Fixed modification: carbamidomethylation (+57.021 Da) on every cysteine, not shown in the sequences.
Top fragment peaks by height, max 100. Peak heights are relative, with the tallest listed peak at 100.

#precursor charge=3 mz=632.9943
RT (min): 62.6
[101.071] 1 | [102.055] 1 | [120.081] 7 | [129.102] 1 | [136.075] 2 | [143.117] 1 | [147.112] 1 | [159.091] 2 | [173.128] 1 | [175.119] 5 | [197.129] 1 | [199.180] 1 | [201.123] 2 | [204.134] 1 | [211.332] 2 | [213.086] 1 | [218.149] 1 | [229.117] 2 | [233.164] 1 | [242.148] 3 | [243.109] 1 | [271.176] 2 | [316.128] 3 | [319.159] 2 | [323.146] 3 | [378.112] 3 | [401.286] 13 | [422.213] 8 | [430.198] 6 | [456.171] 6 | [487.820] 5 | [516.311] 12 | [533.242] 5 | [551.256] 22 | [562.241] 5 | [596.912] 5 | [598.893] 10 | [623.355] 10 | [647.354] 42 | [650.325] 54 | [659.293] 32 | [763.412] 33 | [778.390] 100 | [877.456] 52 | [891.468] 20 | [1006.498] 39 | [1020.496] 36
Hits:
* GGAHVEVLQEVMMDILR | near certain
PTMs: none | Molecular formula: C81H137N23O25S2 | Theoretical neutral mass: 1895.9597 Da | Mass error: +0.7 ppm | Intensity explained: 81% | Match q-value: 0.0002 | From protein: Clathrin/coatomer adaptor adaptin-like N-terminal domain-containing protein (PPAR00522_LOCUS16771, A0A7S0VJ97) | Neutral mass: 1895.961 Da
Peak assignments:
101.07 immonium Q
102.06 immonium E
175.12 y1
201.12 int VE-CO
229.12 int VE
242.15 int LQ
271.18 y2-NH3
323.15 b4
378.11 int MMD
401.29 y3
422.21 b5
516.31 y4
533.24 b6-H2O
551.26 b6
647.35 y5
650.33 b7
763.41 b8
778.39 y6
877.46 y7
891.47 b9
1006.50 y8
1020.50 b10

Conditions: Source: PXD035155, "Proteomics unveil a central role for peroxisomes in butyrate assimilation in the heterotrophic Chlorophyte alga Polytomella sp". The sample was prepared from Polytomella sp. SAG 198.80. Protease: trypsin. Tandem mass spectra were obtained on Q Exactive HF.